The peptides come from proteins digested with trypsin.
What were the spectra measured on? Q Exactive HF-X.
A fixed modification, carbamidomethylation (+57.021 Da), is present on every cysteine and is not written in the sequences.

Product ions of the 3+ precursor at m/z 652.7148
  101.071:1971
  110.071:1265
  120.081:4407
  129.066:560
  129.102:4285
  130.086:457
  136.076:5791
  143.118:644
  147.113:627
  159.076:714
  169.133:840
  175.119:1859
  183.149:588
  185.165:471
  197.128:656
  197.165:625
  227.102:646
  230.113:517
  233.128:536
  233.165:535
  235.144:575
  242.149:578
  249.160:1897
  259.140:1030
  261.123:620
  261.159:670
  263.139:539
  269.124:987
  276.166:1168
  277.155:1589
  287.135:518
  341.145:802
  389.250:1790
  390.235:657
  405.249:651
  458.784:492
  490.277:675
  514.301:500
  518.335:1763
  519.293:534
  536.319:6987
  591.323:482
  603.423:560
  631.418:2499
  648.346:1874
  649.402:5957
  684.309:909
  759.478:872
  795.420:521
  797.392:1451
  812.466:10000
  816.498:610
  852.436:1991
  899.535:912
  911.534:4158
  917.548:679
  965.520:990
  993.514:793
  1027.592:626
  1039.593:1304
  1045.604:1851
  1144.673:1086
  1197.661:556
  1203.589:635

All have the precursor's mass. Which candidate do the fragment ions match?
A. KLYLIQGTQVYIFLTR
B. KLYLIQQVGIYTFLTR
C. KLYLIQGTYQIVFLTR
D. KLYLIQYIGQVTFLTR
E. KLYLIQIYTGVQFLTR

A
Matching the b and y ions to the spectrum gives 17 for A, 9 for B, 12 for C, 9 for D and 9 for E.

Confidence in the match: 0.99
Labelled peaks: 175.119 y1 | 276.166 y2 | 389.250 y3 | 536.319 y4 | 649.402 y5 | 812.466 y6 | 911.534 y7 | 1039.593 y8 | 1197.661 y10 | 405.249 b3 | 518.335 b4 | 631.418 b5 | 759.478 b6 | 816.498 b7 | 917.548 b8 | 1045.604 b9 | 1144.673 b10 | 259.140 y2-NH3 | 519.293 y4-NH3 | 899.535 b8-H2O | 1027.592 b9-H2O | 514.301 b9-H2O++ | 603.423 a5 | 159.076 internal GT | 230.113 internal TQ | 233.165 internal IF-CO | 235.144 internal VY-CO | 242.149 internal IQ | 249.160 internal LY-CO | 261.159 internal IF | 263.139 internal VY | 269.124 internal QGT-H2O | 277.155 internal LY | 287.135 internal QGT | 101.071 Imm-Q | 120.081 Imm-F | 136.076 Imm-Y